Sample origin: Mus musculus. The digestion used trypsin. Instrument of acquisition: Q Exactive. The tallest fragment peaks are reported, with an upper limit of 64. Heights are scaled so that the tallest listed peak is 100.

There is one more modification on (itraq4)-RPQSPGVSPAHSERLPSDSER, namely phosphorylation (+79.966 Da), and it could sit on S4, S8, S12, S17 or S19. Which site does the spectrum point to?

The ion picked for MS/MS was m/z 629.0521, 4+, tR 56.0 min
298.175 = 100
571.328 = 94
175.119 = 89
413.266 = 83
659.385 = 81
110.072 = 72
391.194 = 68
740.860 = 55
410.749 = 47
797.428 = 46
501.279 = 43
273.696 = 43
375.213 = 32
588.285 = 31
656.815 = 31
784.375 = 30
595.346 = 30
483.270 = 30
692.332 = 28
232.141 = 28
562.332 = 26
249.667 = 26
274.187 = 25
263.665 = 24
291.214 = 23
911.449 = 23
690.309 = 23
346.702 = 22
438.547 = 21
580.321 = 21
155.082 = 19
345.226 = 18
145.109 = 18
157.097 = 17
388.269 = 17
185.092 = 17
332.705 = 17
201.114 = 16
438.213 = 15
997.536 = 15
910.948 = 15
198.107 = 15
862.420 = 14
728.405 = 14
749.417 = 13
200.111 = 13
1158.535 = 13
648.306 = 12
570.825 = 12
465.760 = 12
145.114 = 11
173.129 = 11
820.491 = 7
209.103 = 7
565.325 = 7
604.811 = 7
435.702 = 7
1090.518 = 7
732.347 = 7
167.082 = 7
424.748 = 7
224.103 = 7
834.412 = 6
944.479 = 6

Judged by y14++ at 784.375, y16++ at 862.420 and y17++ at 910.948, the fit is to S4 and not to S8. y10++ at 588.285, y11++ at 656.815 and y13++ at 740.860 can be matched with the modification on S4, but not with it on S12. Modification at S4 explains y10++ at 588.285, y11++ at 656.815 and y13++ at 740.860; modification at S17 does not. The peptide is (itraq4)-RPQS(ph)PGVSPAHSERLPSDSER; the site is S4.

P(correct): 90%
Fragment ions:
immonium H: 110.072
whole tag: 145.109
int(PG): 155.082
int(GV): 157.097
int(SP-H2O): 167.082
y1+: 175.119
int(SP): 185.092
int(AH): 209.103
b3++: 263.665
b4-H3PO4++: 298.175
b5-H3PO4++: 346.702
b6-H3PO4++: 375.213
y3+: 391.194
b7-H3PO4++: 424.748
y11+++: 438.213
y11+++ iso1: 438.547
y10++: 588.285
b4-H3PO4+: 595.346
y11-NH3++: 648.306
y11++: 656.815
y6+: 690.309
y12++: 692.332
y13-NH3++: 732.347
y13++: 740.860
b6-H3PO4+: 749.417
y14++: 784.375
y16++: 862.420
y17++: 910.948
y17++ iso1: 911.449
y10-NH3+: 1158.535